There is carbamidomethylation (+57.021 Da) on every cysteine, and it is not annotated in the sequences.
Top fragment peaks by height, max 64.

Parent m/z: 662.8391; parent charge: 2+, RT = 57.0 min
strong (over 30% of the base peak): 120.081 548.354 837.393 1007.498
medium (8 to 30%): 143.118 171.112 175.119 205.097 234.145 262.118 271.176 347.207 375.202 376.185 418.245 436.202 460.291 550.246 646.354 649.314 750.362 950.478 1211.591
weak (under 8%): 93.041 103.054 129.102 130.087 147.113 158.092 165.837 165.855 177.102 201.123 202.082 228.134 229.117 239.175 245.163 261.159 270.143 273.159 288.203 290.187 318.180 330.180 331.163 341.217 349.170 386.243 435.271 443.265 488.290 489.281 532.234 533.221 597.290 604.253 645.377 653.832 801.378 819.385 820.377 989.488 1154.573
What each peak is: immonium F = 120.08 | y1-H2O = 129.10 | y1-NH3 = 130.09 | a2 = 143.12 | y1 = 147.11 | b2 = 171.11 | int GF-CO = 177.10 | int IS = 201.12 | int NS = 202.08 | int GF = 205.10 | y2 = 234.15 | int GFG = 262.12 | a3 = 290.19 | b3 = 318.18 | y3-H2O = 331.16 | a4 = 347.21 | y3 = 349.17 | b4 = 375.20 | y4 = 436.20 | a5 = 460.29 | b5 = 488.29 | y5-H2O = 532.23 | y5-NH3 = 533.22 | y5 = 550.25 | y12-H2O 2+ = 597.29 | y6 = 649.31 | precursor-H2O 2+ = 653.83 | y7 = 750.36 | y8-H2O = 819.39 | y8 = 837.39 | y9 = 950.48 | y10-H2O = 989.49 | y10 = 1007.50 | y11 = 1154.57 | y12 = 1211.59
Top candidate: LGFGISTVNSDSK (almost certain, 99%)
Elemental formula: C57H93N15O21 | Calculated monoisotopic mass: 1323.6670 Da | Share of listed intensity explained: 69% | Protein: Outer membrane protein beta-barrel domain-containing protein (PBR_0546, D8DZT1) | Protein positions: 62-74 | Species: Segatella baroniae | Residues the ladder does not order: none

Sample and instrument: Species: Segatella baroniae B14. Recorded for this sample: strain: B14; material: cells; medium: M2-B. Peptides were produced with trypsin as the protease. The fragmentation method was HCD, and the measurements were made on Q Exactive HF.